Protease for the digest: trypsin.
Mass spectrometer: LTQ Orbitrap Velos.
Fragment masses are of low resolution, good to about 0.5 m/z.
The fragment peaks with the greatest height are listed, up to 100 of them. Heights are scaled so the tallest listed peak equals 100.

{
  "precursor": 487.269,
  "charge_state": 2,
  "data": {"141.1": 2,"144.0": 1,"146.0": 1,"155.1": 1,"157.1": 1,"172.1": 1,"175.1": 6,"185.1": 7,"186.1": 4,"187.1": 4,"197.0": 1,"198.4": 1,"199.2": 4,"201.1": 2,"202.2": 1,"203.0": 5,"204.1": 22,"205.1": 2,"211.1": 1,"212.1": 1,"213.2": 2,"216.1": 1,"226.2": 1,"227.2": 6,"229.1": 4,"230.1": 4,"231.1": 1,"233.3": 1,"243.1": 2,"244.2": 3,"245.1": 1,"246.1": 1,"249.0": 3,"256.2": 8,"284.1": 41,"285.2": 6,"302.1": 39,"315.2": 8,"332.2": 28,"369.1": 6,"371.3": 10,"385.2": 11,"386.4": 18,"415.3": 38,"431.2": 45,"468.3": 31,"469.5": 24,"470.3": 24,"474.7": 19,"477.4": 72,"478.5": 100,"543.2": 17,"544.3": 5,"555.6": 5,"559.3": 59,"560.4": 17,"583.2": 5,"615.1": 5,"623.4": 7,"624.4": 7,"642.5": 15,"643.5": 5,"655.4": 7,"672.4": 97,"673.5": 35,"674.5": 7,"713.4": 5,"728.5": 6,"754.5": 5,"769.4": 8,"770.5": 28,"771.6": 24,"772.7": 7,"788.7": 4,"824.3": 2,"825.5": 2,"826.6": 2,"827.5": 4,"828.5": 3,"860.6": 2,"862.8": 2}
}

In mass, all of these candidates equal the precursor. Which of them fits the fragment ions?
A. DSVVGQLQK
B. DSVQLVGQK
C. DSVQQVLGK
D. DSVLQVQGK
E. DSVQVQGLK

Option D. How many b and y ions does each candidate match? 6 for A, 12 for B, 9 for C, 15 for D and 7 for E.

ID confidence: 99%
Fragment annotation: {"a2": 175.1, "b2-H2O": 185.1, "y2-NH3": 187.1, "b2": 203.0, "y2": 204.1, "b3-H2O": 284.1, "b3": 302.1, "y3-NH3": 315.2, "y3": 332.2, "y7 2+": 386.4, "b4": 415.3, "y4": 431.2, "precursor-H2O 2+": 478.5, "b5": 543.2, "b5 13C": 544.3, "y5": 559.3, "y5 13C": 560.4, "b6": 642.5, "b6 13C": 643.5, "y6-NH3": 655.4, "y6": 672.4, "y6 13C": 673.5, "y7-NH3": 754.5, "b7": 770.5, "b8": 827.5}